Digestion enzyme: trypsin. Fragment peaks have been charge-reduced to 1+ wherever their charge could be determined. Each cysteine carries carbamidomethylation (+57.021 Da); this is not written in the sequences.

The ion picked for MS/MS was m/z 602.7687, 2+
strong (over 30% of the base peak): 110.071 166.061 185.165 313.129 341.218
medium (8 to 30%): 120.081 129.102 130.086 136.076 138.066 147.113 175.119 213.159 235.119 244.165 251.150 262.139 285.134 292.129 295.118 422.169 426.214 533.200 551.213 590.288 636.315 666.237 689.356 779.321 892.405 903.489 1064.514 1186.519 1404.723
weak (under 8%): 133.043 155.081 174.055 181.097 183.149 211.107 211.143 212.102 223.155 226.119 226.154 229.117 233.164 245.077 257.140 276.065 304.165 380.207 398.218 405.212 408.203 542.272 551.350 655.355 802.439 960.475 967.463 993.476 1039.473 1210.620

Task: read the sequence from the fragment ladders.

Converting the precursor at m/z 602.7687 (2+) to neutral mass gives 1203.523 Da.

y-ion series, C-terminus onward, starting at 19.018 (water plus a proton):
y1 147.113: +128.095 = K
y2 262.139: +115.026 = D
y3 422.169: +160.030 = C(+57.02)
y4 551.213: +129.044 = E
y5 666.237: +115.024 = D
y6 779.321: +113.084 = L/I
y7 892.405: +113.084 = L/I
y8 1039.473: +147.068 = F
What remains between the final y ion and the whole peptide (MH+)? 165.06 = H with the terminal +27.99

The b ladder begins at 1.007 (a proton) and is read from the N-terminus:
b1 166.061: +165.054 = H with the terminal +27.99
b2 313.129: +147.068 = F
b3 426.214: +113.085 = L/I

Result: (+27.99)-HFILDECDK, 1203.523 Da (calculated). Telling L from I takes more than these masses.

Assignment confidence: good
Fragment ions:
166.061  b1
110.071  imm(H)
313.129  b2
120.081  imm(F)
129.102  y1-H2O
147.113  y1
285.134  a2
779.321  y6
422.169  y3
295.118  b2-H2O
892.405  y7
666.237  y5
130.086  y1-NH3
262.139  y2
551.213  y4
138.066  a1
533.200  y4-H2O
426.214  b3
636.315  b5-H2O
133.043  imm(C(cam))
276.065  internal-CD
398.218  a3
245.077  internal-DE
229.117  internal-LD
408.203  b3-H2O
1039.473  y8